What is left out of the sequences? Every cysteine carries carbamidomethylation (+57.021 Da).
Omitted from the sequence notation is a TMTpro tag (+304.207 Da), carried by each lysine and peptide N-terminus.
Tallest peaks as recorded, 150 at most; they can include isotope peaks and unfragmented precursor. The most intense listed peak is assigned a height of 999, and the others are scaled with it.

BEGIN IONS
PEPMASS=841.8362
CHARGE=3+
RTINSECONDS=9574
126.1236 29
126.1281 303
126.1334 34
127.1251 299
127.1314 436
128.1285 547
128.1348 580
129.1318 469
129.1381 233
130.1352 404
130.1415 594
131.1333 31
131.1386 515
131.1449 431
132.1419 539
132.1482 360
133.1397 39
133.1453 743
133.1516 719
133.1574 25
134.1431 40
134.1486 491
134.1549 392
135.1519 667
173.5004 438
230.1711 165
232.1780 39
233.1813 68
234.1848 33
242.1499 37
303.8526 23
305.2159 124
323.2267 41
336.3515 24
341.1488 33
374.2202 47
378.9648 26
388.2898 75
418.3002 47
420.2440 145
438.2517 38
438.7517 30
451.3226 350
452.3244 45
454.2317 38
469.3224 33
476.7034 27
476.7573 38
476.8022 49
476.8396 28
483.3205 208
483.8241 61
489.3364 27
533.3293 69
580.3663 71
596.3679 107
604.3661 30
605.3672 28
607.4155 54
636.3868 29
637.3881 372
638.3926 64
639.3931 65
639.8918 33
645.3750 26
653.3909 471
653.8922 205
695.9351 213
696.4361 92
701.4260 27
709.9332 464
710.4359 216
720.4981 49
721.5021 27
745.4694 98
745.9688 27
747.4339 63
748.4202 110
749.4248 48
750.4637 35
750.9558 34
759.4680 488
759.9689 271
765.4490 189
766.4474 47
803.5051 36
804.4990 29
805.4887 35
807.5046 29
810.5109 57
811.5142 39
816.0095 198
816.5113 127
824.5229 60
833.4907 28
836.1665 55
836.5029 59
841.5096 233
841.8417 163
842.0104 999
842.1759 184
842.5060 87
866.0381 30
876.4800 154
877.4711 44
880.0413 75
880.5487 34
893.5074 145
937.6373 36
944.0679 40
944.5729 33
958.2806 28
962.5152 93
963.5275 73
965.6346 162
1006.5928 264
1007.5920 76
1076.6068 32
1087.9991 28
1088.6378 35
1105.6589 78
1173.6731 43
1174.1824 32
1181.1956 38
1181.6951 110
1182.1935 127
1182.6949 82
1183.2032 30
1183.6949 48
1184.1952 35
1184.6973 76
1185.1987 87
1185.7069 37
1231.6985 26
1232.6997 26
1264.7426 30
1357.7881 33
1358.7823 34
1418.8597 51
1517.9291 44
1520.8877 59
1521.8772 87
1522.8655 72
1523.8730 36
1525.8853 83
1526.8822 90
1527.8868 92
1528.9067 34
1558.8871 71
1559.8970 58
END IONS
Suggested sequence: DLKPENIVLQQGEK (almost certain, 99%)
Mods: only the fixed ones | Monoisotopic mass: 2522.4890 Da | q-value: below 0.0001 | Protein match: Inhibitor of nuclear factor kappa-B kinase subunit beta (Ikbkb, O88351) | Observed mass: 2522.487 Da | Order not fixed by the main ion series: P4-E5
Peak labels:
  126.1236 tag reporter
  126.1281 tag reporter
  126.1334 tag reporter
  127.1251 tag reporter
  127.1314 tag reporter
  128.1285 tag reporter
  128.1348 tag reporter
  129.1318 tag reporter
  129.1381 tag reporter
  130.1352 tag reporter
  130.1415 tag reporter
  131.1333 tag reporter
  131.1386 tag reporter
  131.1449 tag reporter
  132.1419 tag reporter
  132.1482 tag reporter
  133.1397 tag reporter
  133.1453 tag reporter
  133.1516 tag reporter
  133.1574 tag reporter
  134.1431 tag reporter
  134.1486 tag reporter
  134.1549 tag reporter
  135.1519 tag reporter
  242.1499 int. LQ
  305.2159 whole tag
  341.1488 int. PEN
  374.2202 y4-18^2
  420.2440 b1
  438.2517 y5-18^2
  438.7517 y5-18^2 13C
  451.3226 y1
  452.3244 y1 13C
  454.2317 int. PENI
  483.3205 b3^2
  483.8241 b3^2 13C
  533.3293 b2
  580.3663 y2
  596.3679 b5^2
  637.3881 y3
  638.3926 y3 13C
  653.3909 b6^2
  653.8922 b6^2 13C
  701.4260 b7-17^2
  709.9332 b7^2
  710.4359 b7^2 13C
  747.4339 y4-18
  748.4202 y4-17
  749.4248 y4-17 13C
  750.4637 b8-18^2
  750.9558 b8-17^2
  759.4680 b8^2
  759.9689 b8^2 13C
  765.4490 y4
  766.4474 y4 13C
  807.5046 b9-17^2
  816.0095 b9^2
  816.5113 b9^2 13C
  836.1665 p-17^3
  836.5029 p-17^3 13C
  841.8417 p^3
  842.1759 p^3 13C
  842.5060 p^3 13C2
  876.4800 y5-17
  880.0413 b10^2
  880.5487 b10^2 13C
  893.5074 y5
  937.6373 a3
  944.0679 b11^2
  944.5729 b11^2 13C
  965.6346 b3
  1006.5928 y6
  1007.5920 y6 13C
  1088.6378 y7-17
  1105.6589 y7
  1418.8597 b7
  1517.9291 b8
  1558.8871 y11
  1559.8970 y11 13C

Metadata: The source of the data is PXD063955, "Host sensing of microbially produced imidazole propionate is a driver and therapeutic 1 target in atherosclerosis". Biological source: Mus musculus. Enzyme: trypsin. Instrument = Orbitrap Fusion; fragmentation = HCD.